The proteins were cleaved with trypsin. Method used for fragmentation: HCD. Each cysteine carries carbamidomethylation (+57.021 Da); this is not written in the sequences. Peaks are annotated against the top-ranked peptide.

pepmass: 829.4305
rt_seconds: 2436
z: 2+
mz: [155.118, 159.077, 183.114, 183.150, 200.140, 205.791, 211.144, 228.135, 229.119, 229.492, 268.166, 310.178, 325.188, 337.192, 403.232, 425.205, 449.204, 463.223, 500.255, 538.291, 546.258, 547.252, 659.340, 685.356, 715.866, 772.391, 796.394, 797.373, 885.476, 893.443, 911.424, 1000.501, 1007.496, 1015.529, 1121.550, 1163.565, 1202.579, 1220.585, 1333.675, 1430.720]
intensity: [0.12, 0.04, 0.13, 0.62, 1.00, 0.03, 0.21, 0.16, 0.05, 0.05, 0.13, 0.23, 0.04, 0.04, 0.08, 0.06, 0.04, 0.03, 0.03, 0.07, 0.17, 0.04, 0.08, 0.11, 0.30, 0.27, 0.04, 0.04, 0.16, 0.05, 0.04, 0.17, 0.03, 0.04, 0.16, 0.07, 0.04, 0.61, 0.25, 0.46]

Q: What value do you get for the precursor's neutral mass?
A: First m/z − 1.00728, then × 2: 1656.846 Da.

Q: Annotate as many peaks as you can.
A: 310.18 y2 | 425.21 y3 | 538.29 y4 | 685.36 y5 | 772.39 y6 | 885.48 y7 | 1000.50 y8 | 1163.57 y9 | 1220.59 y10 | 1333.68 y11 | 1430.72 y12 | 715.87 y12^2 | 228.14 b2 | 325.19 b3 | 1202.58 y10-H2O | 200.14 a2 | 183.15 internal-IP-CO | 211.14 internal-IP | 229.12 internal-DI | 268.17 internal-PLG | 449.20 internal-LGYD | 463.22 internal-DISF | 546.26 internal-PLGYD | 659.34 internal-PLGYDI

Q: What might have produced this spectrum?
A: NIPLGYDISFLDYK, almost certain, 99%

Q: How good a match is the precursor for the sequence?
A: Theory gives m/z 829.4272; the error is then +3.9 ppm.